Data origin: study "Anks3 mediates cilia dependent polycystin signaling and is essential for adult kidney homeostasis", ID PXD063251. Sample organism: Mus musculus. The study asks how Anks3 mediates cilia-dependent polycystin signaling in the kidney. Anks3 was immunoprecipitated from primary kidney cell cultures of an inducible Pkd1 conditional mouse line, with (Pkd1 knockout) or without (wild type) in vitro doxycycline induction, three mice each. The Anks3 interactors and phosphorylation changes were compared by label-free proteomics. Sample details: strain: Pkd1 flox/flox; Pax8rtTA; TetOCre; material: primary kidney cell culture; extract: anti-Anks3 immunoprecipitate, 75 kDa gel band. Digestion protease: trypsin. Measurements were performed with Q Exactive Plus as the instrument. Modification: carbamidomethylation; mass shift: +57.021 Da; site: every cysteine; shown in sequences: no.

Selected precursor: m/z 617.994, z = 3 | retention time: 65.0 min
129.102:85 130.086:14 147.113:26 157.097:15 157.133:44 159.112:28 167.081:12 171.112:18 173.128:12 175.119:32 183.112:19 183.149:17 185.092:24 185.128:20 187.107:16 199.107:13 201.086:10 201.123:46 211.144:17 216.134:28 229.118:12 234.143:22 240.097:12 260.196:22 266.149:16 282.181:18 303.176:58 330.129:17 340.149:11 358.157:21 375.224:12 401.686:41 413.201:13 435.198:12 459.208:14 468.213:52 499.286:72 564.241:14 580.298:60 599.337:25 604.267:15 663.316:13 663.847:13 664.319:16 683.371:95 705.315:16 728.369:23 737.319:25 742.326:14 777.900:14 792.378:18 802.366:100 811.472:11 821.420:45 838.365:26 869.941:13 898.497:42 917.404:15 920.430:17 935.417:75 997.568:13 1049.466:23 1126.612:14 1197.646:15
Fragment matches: [(147.11, "y1"), (234.14, "y2"), (499.29, "y5"), (683.37, "y7"), (811.47, "y8"), (898.50, "y9"), (997.57, "y10"), (1126.61, "y11"), (1197.65, "y12"), (663.85, "y13^2+"), (728.37, "y14^2+"), (777.90, "y15^2+"), (821.42, "y16^2+"), (869.94, "y17^2+"), (580.30, "y17^3+"), (211.14, "b2"), (129.10, "y1-H2O"), (130.09, "y1-NH3"), (216.13, "y2-H2O"), (183.15, "a2"), (266.15, "internal-PPA"), (330.13, "internal-EEA"), (340.15, "internal-VEE-H2O"), (358.16, "internal-VEE"), (413.20, "internal-PSVE")]
Peptide: LPSVEEAEVSKPSPPASK - 99%
Mods: none
Chemical formula: C81H134N20O29
Monoisotopic mass: 1850.9626 Da
Share of listed intensity explained: 42%
Bonds covered: 14 of 17
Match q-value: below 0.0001
Protein match: Ladinin-1 (Lad1, P57016)
Position in protein: 60-77
Organism: Mus musculus
Order not fixed by the main ion series: P12-S13, P14-A16